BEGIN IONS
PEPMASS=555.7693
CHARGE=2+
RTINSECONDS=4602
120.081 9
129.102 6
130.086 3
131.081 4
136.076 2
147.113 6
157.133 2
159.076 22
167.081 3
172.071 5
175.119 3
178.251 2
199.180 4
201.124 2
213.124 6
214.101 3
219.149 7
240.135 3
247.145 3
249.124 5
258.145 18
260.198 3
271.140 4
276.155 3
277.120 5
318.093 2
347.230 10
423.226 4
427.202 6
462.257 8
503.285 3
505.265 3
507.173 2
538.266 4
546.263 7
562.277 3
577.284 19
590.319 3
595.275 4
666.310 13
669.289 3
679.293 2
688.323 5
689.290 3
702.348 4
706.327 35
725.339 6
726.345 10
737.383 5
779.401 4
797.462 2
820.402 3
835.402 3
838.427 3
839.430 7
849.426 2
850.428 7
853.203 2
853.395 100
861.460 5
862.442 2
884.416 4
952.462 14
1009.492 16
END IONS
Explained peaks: {"147.113": "y1", "260.198": "y2", "347.230": "y3", "462.257": "y4", "577.284": "y5", "706.327": "y6", "853.395": "y7", "427.202": "y7++", "952.462": "y8", "1009.492": "y9", "159.076": "b2", "258.145": "b3", "129.102": "y1-H2O", "130.086": "y1-NH3", "688.323": "y6-H2O", "240.135": "b3-H2O", "131.081": "a2", "201.124": "internal SL", "219.149": "internal VF-CO", "247.145": "internal VF", "249.124": "internal FE-CO", "277.120": "internal FE", "318.093": "internal DDS", "507.173": "internal FEDD", "120.081": "Imm-F"}
Proposed peptides:
- TGVFEDDSLK - very strong
Mods: none
Calculated monoisotopic mass: 1109.5241 Da
Matched intensity: 67%
Backbone bonds with an ion: 9 of 9
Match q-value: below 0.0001
Source protein: Actin-interacting protein 1 (unc-78, Q11176)
Organism: Caenorhabditis elegans
Observed mass: 1109.524 Da
Order not shown by the fragments: none
Another precursor seems to contribute: GNVLYC(cam)LNR, 2+, precursor 554.78. Ions: b2 172.071, y1 175.119, b3 271.140, y4 562.277, y5 725.339, b7 820.402, y6 838.427

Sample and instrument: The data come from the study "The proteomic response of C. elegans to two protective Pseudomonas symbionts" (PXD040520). Derived from Caenorhabditis elegans. About 1,500 worms per replicate were lysed with SDS/guanidinium buffer, sonicated with glass beads, reduced, alkylated and digested by SP3. Label-free DDA HCD nanoLC-MS/MS used a 2 h gradient on a 50 cm C18 column with an Orbitrap Fusion Lumos. Sample details: material: whole body; genotype: wild type; treatment: Escherichia coli OP50 (control); time: 12 h post L4 (young adult); medium: peptone-free medium plates. The peptides come from proteins digested with trypsin. Spectra were acquired by HCD fragmentation; the instrument was Orbitrap Fusion Lumos.